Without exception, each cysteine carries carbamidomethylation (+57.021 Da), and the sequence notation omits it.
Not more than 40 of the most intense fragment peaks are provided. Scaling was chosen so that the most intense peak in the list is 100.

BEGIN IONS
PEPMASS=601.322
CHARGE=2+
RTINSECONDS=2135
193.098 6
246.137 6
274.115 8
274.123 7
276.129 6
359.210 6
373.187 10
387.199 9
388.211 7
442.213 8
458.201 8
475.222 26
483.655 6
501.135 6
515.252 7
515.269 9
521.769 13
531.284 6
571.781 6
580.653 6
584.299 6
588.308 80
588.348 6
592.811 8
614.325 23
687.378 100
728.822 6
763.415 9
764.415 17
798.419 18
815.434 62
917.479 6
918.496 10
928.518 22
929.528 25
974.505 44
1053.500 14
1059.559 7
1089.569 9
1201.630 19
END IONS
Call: AAMLQVLQDGR [secure]
Modifications: none
Formula: C50H88N16O16S
Bond coverage: 6 of 10
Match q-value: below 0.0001
Taxon: Caulobacter vibrioides
Neutral mass: 1200.629 Da
Order not fixed by the main ion series: Q8-R11
Peak annotations:
y4: 475.222
y5: 588.308
y6: 687.378
y7: 815.434
y8: 928.518
y9: 1059.559
b3: 274.123
b4: 387.199
b5: 515.269
b6: 614.325
y4-NH3: 458.201
y7-NH3: 798.419
y9-NH3++: 521.769
a4: 359.210
prec-NH3++: 592.811
prec: 1201.630
int(MLQ): 373.187
y8 isotope: 929.528

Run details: Biological source: Caulobacter vibrioides NA1000. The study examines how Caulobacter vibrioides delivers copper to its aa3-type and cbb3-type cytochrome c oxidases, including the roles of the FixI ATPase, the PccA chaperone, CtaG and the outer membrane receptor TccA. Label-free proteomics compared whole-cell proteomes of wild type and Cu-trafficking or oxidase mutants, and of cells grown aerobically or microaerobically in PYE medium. Recorded for this sample: strain: NA1000; material: whole cells. The digest was prepared with trypsin. Acquisition was done on timsTOF Pro.